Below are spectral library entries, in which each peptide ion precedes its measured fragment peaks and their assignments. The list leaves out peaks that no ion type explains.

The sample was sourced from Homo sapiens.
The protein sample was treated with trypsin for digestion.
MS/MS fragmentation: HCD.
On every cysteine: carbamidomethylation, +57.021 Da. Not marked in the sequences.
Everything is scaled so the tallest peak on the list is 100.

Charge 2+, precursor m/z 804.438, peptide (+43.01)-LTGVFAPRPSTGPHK
120.081 25 imm F
129.102 100 a1
130.086 15 y1-NH3
147.113 27 y1
157.097 43 b1
230.150 14 a2
235.119 13 int. PH
240.134 26 b2-H2O
258.144 26 b2
284.171 6 y2
297.155 85 b3-H2O
315.165 81 b3
386.242 7 a4
414.234 42 b4
438.243 6 y4
515.285 6 y10-H2O++
588.822 6 y11-H2O++
597.826 16 y11++
723.379 17 y7
726.390 23 y14++
726.895 24 y14++ iso1
959.504 8 y9-NH3
976.528 49 y9
1047.565 31 y10
1177.604 7 y11-NH3
1194.632 58 y11
1227.652 8 b12
1350.725 19 y13
P(correct): 99%

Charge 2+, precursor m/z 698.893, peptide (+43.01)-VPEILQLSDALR
101.071 1 imm Q
115.087 10 a1
143.082 2 b1
158.092 3 y1-NH3
175.119 16 y1
185.129 1 int. AL
199.108 30 int. PE-CO
227.103 100 int. PE
242.150 6 int. LQ
271.177 1 y2-NH3
274.104 2 int. SDA
288.203 2 y2
340.187 37 int. PEI
355.234 1 int. ILQ
359.240 22 y3
369.177 2 b3
453.271 7 int. PEIL
474.267 5 y4
561.299 19 y5
581.328 5 int. PEILQ
627.855 1 y11++
674.384 27 y6
784.431 6 y7-H2O
785.419 12 y7-NH3
802.444 21 y7
915.527 32 y8
1028.612 19 y9
1157.658 9 y10
P(correct): 99%